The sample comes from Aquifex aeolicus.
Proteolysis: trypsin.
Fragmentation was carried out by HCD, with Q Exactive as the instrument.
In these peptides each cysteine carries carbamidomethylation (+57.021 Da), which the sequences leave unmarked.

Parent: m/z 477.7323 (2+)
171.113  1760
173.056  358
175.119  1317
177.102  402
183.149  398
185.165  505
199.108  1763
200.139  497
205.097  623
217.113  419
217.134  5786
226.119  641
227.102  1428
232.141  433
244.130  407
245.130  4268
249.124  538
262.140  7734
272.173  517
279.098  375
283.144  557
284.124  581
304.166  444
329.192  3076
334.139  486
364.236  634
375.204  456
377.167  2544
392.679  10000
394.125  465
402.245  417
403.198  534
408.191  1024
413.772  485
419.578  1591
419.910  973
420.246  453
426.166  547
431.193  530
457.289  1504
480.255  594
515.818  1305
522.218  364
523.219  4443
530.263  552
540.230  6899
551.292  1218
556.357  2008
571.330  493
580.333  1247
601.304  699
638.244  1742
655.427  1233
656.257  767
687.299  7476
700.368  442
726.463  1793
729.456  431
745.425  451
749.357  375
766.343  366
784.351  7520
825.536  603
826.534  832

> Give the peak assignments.
262.140 y2, 377.167 y3, 540.230 y4, 687.299 y5, 784.351 y6, 392.679 y6²⁺, 171.113 b2, 244.130 y2-H2O, 522.218 y4-H2O, 766.343 y6-H2O, 217.134 internal PF-CO, 245.130 internal PF, 279.098 internal YD, 394.125 internal YDD, 408.191 internal PFY, 426.166 internal FYD, 523.219 internal PFYD, 638.244 internal PFYDD

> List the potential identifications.
GIPFYDDK (0.99)
Likely interfering peptide: GDPEGFVAVVKPGR (3+, m/z 476.59): 173.056 b2, 175.119 y1, 232.141 y2, 329.192 y3, 457.289 y4, 556.357 y5, 655.427 y6, 726.463 y7, 825.536 y8